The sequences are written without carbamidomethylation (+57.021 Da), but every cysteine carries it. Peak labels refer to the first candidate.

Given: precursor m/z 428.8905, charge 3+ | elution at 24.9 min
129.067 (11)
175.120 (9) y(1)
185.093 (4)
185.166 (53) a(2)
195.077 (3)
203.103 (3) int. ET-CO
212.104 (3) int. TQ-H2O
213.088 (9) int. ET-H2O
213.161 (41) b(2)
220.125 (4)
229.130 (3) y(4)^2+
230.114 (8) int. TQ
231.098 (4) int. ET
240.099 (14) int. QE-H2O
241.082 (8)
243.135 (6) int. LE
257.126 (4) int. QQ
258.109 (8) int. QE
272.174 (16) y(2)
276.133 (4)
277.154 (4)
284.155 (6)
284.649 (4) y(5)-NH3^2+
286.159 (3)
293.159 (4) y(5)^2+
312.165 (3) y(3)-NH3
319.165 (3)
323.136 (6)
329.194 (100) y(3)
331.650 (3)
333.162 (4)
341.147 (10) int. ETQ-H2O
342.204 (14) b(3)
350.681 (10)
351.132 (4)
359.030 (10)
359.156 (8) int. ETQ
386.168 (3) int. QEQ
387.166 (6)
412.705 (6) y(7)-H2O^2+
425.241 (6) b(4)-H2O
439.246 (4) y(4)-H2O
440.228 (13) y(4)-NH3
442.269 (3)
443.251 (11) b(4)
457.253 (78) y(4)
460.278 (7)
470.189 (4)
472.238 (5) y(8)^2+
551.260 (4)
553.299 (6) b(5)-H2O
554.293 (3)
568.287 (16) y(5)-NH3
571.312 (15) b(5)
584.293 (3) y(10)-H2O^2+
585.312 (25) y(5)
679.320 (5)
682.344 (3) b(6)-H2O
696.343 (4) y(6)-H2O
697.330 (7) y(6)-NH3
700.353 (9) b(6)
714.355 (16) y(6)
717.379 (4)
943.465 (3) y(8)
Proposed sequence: VLETQEQQGPR
Confidence: very high, 99%
Theoretical neutral mass: 1283.6470 Da | Backbone bonds with an ion: 9 of 10 | Species: Homo sapiens | Measured neutral mass: 1283.650 Da | Order not shown by the fragments: V1-L2

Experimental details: This sample is of Homo sapiens origin. Proteins were cut into peptides with trypsin. Dissociation method: HCD.